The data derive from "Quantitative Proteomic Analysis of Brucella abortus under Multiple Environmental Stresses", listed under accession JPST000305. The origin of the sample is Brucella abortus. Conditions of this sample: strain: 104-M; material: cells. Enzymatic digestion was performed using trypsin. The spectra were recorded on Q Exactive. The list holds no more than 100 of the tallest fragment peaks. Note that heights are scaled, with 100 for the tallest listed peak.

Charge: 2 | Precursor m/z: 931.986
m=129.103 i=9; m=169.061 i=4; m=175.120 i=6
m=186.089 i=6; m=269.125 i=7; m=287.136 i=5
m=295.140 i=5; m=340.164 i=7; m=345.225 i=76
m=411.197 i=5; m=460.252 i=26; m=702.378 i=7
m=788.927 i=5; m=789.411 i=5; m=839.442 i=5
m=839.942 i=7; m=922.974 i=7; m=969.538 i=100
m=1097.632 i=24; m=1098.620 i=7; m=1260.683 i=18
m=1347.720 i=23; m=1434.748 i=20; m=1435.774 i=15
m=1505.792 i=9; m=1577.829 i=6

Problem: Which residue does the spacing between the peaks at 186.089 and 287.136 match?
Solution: Observed difference: 101.047. Matching residue: threonine (T). Residue mass: 101.048.

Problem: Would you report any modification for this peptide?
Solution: Yes, report deamidation on N15.

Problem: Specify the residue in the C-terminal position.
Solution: R = arginine.

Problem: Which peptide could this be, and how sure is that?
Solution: GQTAASSYKPAVLEN(deam)GIR - high

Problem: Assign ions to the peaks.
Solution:
- b2-NH3, 169.061
- y1, 175.120
- b2, 186.089
- b3-H2O, 269.125
- b3, 287.136
- b4-H2O, 340.164
- y3, 345.225
- b5-H2O, 411.197
- y4, 460.252
- y6, 702.378
- y15^2, 788.927
- y16^2, 839.442
- y16^2 M+1, 839.942
- prec-H2O^2, 922.974
- y9, 969.538
- y10, 1097.632
- y11, 1260.683
- y12, 1347.720
- y13, 1434.748
- y14, 1505.792

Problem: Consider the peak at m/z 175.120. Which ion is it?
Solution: The ion at m/z 175.120 is y1, corresponding to the last residue (R), charge 1+.

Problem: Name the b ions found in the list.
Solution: b2 and b3.

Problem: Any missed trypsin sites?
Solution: It has none.

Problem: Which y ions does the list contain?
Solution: y1, y3, y4, y6, y9, y10, y11, y12, y13, y14, y15 and y16.